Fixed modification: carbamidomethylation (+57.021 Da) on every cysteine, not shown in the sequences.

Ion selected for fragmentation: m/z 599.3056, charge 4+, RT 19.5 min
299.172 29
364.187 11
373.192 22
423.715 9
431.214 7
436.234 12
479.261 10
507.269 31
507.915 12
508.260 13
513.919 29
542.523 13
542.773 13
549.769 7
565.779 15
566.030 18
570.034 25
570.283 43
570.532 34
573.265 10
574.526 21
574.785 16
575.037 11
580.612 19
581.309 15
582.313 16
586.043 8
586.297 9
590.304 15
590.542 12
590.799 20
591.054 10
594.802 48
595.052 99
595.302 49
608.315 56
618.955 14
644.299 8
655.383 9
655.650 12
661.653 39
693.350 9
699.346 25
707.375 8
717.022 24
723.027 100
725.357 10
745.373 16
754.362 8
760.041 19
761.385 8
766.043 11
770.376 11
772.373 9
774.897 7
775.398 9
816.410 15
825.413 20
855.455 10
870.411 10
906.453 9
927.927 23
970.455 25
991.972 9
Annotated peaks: y3 +FNR at 436.23, y4 +A at 507.27, y5 +T at 608.32, y6 +H at 745.37, y6²⁺ at 373.19, y7²⁺ +T at 423.72, y13²⁺ at 770.38, y13³⁺ at 513.92, y15²⁺ +AE at 870.41, y15³⁺ at 580.61, y16²⁺ +D at 927.93, y16³⁺ at 618.96, y17²⁺ +K at 991.97, y17³⁺ at 661.65, y18³⁺ +L at 699.35, y19³⁺ +A at 723.03, y19⁴⁺ at 542.52, b3 +VQA at 299.17, b6 +LKD at 655.38, b8 +AE at 855.46, b13²⁺ at 725.36, b14²⁺ +V at 774.90, b15²⁺ +T at 825.41, y5-H2O at 590.30, y6-H2O²⁺ at 364.19, b15-H2O²⁺ at 816.41, precursor-H2O⁴⁺ at 594.80, precursor-NH3⁴⁺ at 595.05, y19⁴⁺+i at 542.77, precursor-NH3⁴⁺+i at 595.30, b14²⁺+i at 775.40
Proposed peptides: {"VQALKDAEHRGDEVTHTAFNR": 0.99}
Chemical formula: C101H160N34O34
Theoretical neutral mass: 2393.1836 Da
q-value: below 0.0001
Measured neutral mass: 2393.193 Da

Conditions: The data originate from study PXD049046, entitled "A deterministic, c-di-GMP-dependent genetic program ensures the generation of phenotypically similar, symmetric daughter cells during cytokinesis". Sampled organism(s): Myxococcus xanthus. Conditions of this sample: material: cells; treatment: biotin 100 µM and cephalexin 35 µg/ml; time: 4 h; medium: 1% CTT liquid medium; extract: streptavidin enrichment of biotinylated proteins, on-bead tryptic digest. Proteins were cut into peptides with trypsin. Instrument: Orbitrap Exploris 480; fragmentation: HCD.